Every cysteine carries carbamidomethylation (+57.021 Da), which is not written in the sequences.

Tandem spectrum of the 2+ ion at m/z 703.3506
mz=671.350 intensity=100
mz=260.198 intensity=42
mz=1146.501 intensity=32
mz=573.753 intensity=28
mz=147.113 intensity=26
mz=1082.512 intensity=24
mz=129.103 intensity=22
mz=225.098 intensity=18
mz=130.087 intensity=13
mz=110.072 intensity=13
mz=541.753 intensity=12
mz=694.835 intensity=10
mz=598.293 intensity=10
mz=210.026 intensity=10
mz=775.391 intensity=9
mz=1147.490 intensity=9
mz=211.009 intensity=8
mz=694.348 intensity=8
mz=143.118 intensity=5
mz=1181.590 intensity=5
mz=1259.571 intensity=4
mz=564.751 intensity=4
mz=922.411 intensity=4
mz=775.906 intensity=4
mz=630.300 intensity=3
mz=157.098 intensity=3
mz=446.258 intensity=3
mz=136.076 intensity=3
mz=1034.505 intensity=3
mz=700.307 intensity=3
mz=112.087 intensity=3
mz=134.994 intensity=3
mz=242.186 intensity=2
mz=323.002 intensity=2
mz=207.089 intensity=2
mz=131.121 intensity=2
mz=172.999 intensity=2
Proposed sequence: SHFGRDLM(+15.99)ADLK, fairly high, 90%
Modifications: oxidation on M8
Monoisotopic mass: 1404.6820 Da
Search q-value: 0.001
Neutral mass: 1404.687 Da
Assigned peaks: 110.072 [imm H], 112.087 [imm R-NH3], 129.103 [y1-H2O], 130.087 [y1-NH3], 147.113 [y1], 207.089 [b2-H2O], 225.098 [b2], 242.186 [y2-H2O], 260.198 [y2], 446.258 [y4], 564.751 [b10-H2O²⁺], 573.753 [b10²⁺], 630.300 [b11²⁺], 671.350 [parent-CH4SO²⁺], 694.348 [parent-H2O²⁺], 694.835 [parent-NH3²⁺], 700.307 [b6], 1146.501 [b10], 1181.590 [y10], 1259.571 [b11]

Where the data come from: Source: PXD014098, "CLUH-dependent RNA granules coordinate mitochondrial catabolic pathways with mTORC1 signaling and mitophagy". This sample is of Mus musculus origin. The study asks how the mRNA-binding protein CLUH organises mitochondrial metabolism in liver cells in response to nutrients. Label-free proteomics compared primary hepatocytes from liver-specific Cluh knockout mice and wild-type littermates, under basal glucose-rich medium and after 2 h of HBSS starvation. Recorded for this sample: material: primary hepatocytes; genotype: liver-specific Cluh knockout. Proteolytic enzyme: trypsin. MS instrument: Q Exactive | fragmentation: HCD.